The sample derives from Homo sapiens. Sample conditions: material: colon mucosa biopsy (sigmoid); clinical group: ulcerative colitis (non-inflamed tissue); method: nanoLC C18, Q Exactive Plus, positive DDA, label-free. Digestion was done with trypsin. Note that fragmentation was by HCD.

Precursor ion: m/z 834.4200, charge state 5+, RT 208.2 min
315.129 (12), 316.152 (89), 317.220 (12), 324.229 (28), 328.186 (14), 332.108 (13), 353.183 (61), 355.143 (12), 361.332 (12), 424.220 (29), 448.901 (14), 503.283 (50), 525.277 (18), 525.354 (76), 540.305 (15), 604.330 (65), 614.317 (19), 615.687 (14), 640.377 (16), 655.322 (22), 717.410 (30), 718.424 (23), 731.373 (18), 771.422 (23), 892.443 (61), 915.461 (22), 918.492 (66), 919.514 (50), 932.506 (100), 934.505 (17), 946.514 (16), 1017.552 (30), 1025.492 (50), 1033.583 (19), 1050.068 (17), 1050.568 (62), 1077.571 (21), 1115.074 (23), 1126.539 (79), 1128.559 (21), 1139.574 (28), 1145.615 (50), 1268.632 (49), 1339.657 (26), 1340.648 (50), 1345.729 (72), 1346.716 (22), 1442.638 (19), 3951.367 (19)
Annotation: internal GQE at 315.129, internal PIL at 324.229, internal TDD at 332.108, y(4) at 525.354, internal PILTD at 540.305, y(5) at 640.377, y(6) at 771.422, y(7) at 918.492, y(8) at 1017.552, y(18)++ at 1050.068, y(9) at 1145.615, b(12) at 1340.648, y(11) at 1345.729
ID: VN(deam)PSQTHNNLYAWGQETGAPILTDDVSLQVFMDHLKK (20%); else VNPSQTHNNLYAWGQETGAPILTDDVSLQVFMDHLKK via the M+1 peak (15%); else VNPSQTHN(deam)NLYAWGQETGAPILTDDVSLQVFMDHLKK (15%); else VNPSQTHNN(deam)LYAWGQETGAPILTDDVSLQVFMDHLKK (15%); else something else (35%)
Precursor neutral mass: 4167.064 Da